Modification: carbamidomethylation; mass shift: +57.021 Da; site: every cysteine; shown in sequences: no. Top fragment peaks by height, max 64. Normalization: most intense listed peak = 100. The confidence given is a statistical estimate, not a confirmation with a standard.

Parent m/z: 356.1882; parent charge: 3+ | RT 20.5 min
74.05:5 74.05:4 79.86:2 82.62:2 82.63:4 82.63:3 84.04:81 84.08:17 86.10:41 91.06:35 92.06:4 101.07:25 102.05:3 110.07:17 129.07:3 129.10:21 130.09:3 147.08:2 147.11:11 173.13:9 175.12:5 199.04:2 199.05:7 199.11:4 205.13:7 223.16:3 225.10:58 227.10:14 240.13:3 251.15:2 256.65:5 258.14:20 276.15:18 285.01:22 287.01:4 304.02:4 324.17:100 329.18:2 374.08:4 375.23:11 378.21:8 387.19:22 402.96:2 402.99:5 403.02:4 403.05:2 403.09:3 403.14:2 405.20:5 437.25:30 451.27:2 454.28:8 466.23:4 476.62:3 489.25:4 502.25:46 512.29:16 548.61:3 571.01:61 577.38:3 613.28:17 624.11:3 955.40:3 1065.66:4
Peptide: SHVLQPEEK [99%]
Mods: none
Precursor mass error: -2.5 ppm
Cleavages seen: 7 of 8
From protein: Afg3-like protein 2 (M41 family) (A0A3Q0KS05)
Protein positions: 504-512
Organism: Schistosoma mansoni
Observed mass: 1065.543 Da
Order taken from the database: S1-H2
Ion assignments:
74.05 5 ?
74.05 4 ?
79.86 2 ?
82.62 2 ?
82.63 4 ?
82.63 3 ?
84.04 81 Imm-E-18
84.08 17 Imm-K-17
86.10 41 Imm-L/I
91.06 35 ?
92.06 4 ?
101.07 25 Imm-Q
102.05 3 Imm-E
110.07 17 Imm-H
129.07 3 ?
129.10 21 y1-18
130.09 3 y1-17
147.08 2 ?
147.11 11 y1
173.13 9 ?
175.12 5 ?
199.04 2 ?
199.05 7 ?
199.11 4 int. PE-28
205.13 7 ?
223.16 3 ?
225.10 58 b2
227.10 14 int. PE
240.13 3 ?
251.15 2 ?
256.65 5 ?
258.14 20 y2-18
276.15 18 y2
285.01 22 ?
287.01 4 ?
304.02 4 ?
324.17 100 b3
329.18 2 ?
374.08 4 ?
375.23 11 ?
378.21 8 ?
387.19 22 y3-18
402.96 2 ?
402.99 5 ?
403.02 4 ?
403.05 2 ?
403.09 3 ?
403.14 2 ?
405.20 5 y3
437.25 30 b4
451.27 2 ?
454.28 8 ?
466.23 4 ?
476.62 3 ?
489.25 4 ?
502.25 46 y4
512.29 16 ?
548.61 3 ?
571.01 61 ?
577.38 3 ?
613.28 17 y5-17
624.11 3 ?
955.40 3 ?
1065.66 4 ?

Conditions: organism=Schistosoma mansoni. Conditions of this sample: material: esophageal fragment of adult worm; time: adult, 45 days after mouse infection. Protein digestion was performed with trypsin. Spectra from Q Exactive HF.